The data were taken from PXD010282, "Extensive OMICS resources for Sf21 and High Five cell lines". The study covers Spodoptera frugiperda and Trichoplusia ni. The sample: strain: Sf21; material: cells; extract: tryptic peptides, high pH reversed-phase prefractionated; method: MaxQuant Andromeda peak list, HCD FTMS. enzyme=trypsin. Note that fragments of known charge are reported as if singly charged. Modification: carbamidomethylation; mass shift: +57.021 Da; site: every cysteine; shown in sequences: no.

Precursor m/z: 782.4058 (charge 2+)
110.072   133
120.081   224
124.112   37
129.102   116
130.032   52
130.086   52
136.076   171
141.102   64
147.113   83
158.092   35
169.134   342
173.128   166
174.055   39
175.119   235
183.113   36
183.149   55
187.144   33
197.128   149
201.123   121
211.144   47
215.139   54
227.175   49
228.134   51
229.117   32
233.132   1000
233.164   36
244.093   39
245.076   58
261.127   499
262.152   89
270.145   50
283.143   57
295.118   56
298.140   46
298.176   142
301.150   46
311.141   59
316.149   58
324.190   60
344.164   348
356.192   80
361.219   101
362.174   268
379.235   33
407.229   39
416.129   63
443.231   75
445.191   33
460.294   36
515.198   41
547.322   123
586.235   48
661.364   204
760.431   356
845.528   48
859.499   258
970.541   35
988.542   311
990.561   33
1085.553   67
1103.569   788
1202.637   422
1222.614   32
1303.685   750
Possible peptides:
1. M(+15.99)ITVDEVVNSVVSR (99%)
Modified residues: oxidation on M1
Theoretical neutral mass: 1562.7974 Da
Error: -0.2 ppm
Intensity explained: 75%
Backbone bonds with an ion: 11 of 13
Protein match: Nuclear RNA export factor 2 (LOC118278151, A0A2H1X0L0)
Location: 128-141
Taxon: Spodoptera frugiperda
Precursor neutral mass: 1562.797 Da
Stretches of unproven order: M1-I2, S10-V11
Annotated peaks: 175.119 = y1, 262.152 = y2, 361.219 = y3, 547.322 = y5, 661.364 = y6, 760.431 = y7, 859.499 = y8, 988.542 = y9, 1103.569 = y10, 1202.637 = y11, 1303.685 = y12, 261.127 = b2, 362.174 = b3, 158.092 = y1-NH3, 1085.553 = y10-H2O, 197.128 = b2-CH4SO, 298.176 = b3-CH4SO, 344.164 = b3-H2O, 443.231 = b4-H2O, 233.132 = a2, 173.128 = internal TV-CO, 183.113 = internal TV-H2O, 187.144 = internal IT-CO, 201.123 = internal TV, 215.139 = internal IT, 229.117 = internal EV, 245.076 = internal DE, 298.140 = internal TVD-H2O, 301.150 = internal VNS, 316.149 = internal TVD, 445.191 = internal TVDE